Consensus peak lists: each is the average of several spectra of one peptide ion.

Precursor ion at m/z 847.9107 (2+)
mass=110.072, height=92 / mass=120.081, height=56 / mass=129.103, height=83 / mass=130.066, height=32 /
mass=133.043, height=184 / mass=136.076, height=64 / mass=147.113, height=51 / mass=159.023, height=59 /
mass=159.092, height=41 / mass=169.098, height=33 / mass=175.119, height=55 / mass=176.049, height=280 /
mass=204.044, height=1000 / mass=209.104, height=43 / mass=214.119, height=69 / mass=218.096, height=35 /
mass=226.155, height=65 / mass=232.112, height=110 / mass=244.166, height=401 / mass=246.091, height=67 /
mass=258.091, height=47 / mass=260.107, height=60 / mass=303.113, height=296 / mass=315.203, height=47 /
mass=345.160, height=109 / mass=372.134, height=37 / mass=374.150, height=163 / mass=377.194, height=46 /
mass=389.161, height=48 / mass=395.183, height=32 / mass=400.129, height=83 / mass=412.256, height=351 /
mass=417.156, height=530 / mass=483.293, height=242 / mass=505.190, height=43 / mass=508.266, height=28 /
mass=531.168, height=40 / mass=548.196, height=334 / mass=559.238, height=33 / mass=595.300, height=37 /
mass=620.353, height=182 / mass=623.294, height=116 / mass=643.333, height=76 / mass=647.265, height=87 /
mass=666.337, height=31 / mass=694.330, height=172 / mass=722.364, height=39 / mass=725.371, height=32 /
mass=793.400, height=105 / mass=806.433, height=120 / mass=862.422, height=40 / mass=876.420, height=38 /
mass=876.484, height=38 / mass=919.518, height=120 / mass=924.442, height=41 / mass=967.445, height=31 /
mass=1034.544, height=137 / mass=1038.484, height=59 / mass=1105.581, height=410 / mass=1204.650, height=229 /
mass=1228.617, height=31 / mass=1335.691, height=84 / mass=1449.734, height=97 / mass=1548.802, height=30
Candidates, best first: {"(+43.01)-CVNMVADLWHAPAPK": 0.99}
Mods: carbamylation on the N-terminus | Elemental formula: C75H115N21O20S2 | Share of listed intensity explained: 40% | Residues whose order the peaks leave open: none
Fragment annotation:
* 110.072 = immonium H
* 129.103 = y1-18
* 147.113 = y1
* 159.092 = immonium W
* 218.096 = a2
* 226.155 = y2-18
* 244.166 = y2
* 246.091 = b2
* 315.203 = y3
* 345.160 = VNM internal
* 377.194 = HAPA internal
* 395.183 = WHA internal
* 412.256 = y4
* 483.293 = y5
* 508.266 = LWHA internal
* 620.353 = y6
* 725.371 = y13(2+)
* 806.433 = y7
* 919.518 = y8
* 1034.544 = y9
* 1105.581 = y10
* 1204.650 = y11
* 1335.691 = y12
* 1449.734 = y13
* 1548.802 = y14

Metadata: The sample is from Escherichia coli. Fragmentation: HCD.